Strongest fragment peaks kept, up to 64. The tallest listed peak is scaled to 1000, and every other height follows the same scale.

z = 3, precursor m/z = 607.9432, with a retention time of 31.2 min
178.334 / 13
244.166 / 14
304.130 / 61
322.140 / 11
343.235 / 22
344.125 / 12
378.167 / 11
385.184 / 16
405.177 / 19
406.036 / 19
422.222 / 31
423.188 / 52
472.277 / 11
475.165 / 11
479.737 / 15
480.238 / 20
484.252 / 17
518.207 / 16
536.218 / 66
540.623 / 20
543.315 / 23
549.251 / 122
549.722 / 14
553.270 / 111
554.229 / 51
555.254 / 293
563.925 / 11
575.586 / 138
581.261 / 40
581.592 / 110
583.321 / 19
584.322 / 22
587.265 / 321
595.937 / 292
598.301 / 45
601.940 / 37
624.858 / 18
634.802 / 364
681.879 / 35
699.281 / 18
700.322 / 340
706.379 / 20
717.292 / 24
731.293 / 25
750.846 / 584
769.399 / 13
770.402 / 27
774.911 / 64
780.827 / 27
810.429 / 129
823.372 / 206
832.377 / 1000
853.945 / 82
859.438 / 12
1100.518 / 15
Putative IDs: {"GTYTMYFDHYAEVPK": 0.99}
PTMs: none | Formula: C85H116N18O25S | Monoisotopic mass: 1820.8080 Da | Intensity explained: 67% | Neutral mass: 1820.808 Da
Peaks accounted for:
ion	m/z
y2+	244.166
b3-H2O+	304.130
b3+	322.140
y3+	343.235
b4-H2O+	405.177
y7++	422.222
b4+	423.188
y4+	472.277
y8++	479.737
b5-H2O+	536.218
y5+	543.315
b9-H2O++	549.722
y9++	553.270
b5+	554.229
y13+++	555.254
p-H2O+++	601.940
y10++	634.802
b6-H2O+	699.281
y11++	700.322
y6+	706.379
b6+	717.292
b12-H2O++	731.293
y12++	750.846
b13-H2O++	780.827
y13-H2O++	823.372
y13++	832.377

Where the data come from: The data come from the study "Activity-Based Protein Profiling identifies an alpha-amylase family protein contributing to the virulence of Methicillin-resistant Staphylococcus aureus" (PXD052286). The sample material stems from Staphylococcus aureus. Recorded for this sample: strain: USA300 JE2; material: cells; medium: tryptic soy agar with 100 mM MgCl2; time: 24 h growth; extract: streptavidin enrichment of probe-labelled proteins. The protein sample was treated with trypsin for digestion. Which instrument and fragmentation? LTQ Orbitrap and CID.